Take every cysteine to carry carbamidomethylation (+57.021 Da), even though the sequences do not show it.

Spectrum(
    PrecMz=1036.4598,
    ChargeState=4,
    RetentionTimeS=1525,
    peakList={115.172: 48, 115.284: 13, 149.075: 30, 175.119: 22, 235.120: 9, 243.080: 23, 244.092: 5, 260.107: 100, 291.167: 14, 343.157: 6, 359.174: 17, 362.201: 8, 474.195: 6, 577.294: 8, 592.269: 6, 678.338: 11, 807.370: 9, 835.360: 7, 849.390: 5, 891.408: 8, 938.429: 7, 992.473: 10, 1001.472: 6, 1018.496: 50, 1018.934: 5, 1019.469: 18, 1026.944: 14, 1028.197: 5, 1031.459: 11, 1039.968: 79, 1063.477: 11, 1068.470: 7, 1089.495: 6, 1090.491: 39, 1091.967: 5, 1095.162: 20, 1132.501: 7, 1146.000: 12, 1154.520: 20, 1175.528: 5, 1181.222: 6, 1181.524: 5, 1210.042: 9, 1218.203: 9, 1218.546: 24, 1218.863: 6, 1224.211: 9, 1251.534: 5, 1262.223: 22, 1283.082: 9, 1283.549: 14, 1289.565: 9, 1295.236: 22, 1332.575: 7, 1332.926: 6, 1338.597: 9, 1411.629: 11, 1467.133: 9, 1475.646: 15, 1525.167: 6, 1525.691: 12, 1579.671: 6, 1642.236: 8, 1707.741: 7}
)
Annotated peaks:
  291.167 y3 +GSK
  362.201 y4 +A
  577.294 y6 +SQ
  678.338 y7 +T
  807.370 y8 +E
  938.429 y9 +M
  1283.549 y12 +SEE
  891.408 y16^2+
  1039.968 y19^2+ +PAE
  1090.491 y20^2+ +T
  1154.520 y21^2+ +Q
  1218.546 y22^2+ +Q
  1475.646 y26^2+
  1525.167 y27^2+ +V
  1642.236 y29^2+ +PH
  1095.162 y29^3+
  1262.223 y33^3+
  1295.236 y34^3+ +V
  260.107 b2 +MQ
  359.174 b3 +V
  474.195 b4 +D
  1579.671 b13
  1707.741 b14 +Q
  1181.524 b20^2+
  1332.926 b35^3+
  1031.459 y19-NH3^2+
  1146.000 y21-NH3^2+
  1210.042 y22-NH3^2+
  1467.133 y26-NH3^2+
  243.080 b2-NH3
  1175.528 b10-H2O
  235.120 int PH
  244.092 int DQ
  592.269 int PHVEE
Putative peptide: MQVDQEEPHVEEQQQQTPAENRVESEEMETSQAGSK
Confidence: 99%
Modifications: none
Calculated monoisotopic mass: 4141.8077 Da
Mass error: +0.6 ppm
Bond coverage: 20 of 35
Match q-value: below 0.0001
Protein: Heat shock 70 kDa protein 4 (HSPA4, E1BBY7)
Location: 522-557
Precursor neutral mass: 4141.810 Da

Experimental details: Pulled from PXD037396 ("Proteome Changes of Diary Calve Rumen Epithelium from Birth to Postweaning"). The sample material stems from Bos taurus. Experimental condition: strain: Holstein; material: rumen epithelium. Enzyme: trypsin. Run on Q Exactive HF, fragmented with HCD.